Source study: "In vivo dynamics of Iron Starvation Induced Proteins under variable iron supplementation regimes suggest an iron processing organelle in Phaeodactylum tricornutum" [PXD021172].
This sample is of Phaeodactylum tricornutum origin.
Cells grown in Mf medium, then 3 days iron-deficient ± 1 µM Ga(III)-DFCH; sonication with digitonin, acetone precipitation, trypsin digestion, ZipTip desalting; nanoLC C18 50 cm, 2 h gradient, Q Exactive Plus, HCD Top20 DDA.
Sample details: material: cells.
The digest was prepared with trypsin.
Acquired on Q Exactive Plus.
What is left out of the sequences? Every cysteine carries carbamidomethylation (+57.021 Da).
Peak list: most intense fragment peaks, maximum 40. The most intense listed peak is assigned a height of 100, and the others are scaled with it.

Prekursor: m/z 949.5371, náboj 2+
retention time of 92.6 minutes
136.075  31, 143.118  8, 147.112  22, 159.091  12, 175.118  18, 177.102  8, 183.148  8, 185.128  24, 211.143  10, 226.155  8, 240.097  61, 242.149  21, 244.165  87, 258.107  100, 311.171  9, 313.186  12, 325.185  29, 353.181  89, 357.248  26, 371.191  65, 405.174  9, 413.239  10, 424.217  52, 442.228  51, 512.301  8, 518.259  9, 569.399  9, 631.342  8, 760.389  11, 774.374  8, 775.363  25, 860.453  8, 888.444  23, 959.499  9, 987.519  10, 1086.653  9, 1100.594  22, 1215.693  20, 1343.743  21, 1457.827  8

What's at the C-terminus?
Lysine, written K.

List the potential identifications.
EQLAIQEFADALLVIPK
Estimated confidence: firm, 99%

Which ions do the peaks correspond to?
y1 147.112 | y2 244.165 | y3 357.248 | y5 569.399 | y10 1086.653 | y11 1215.693 | y12 1343.743 | b2 258.107 | b3 371.191 | b4 442.228 | y2-H2O 226.155 | b2-H2O 240.097 | b3-H2O 353.181 | b4-H2O 424.217 | int. IP-CO 183.148 | int. LA 185.128 | int. IP 211.143 | int. QL 242.149 | int. QLA 313.186 | int. QEF 405.174 | int. DALL 413.239 | int. IQEF 518.259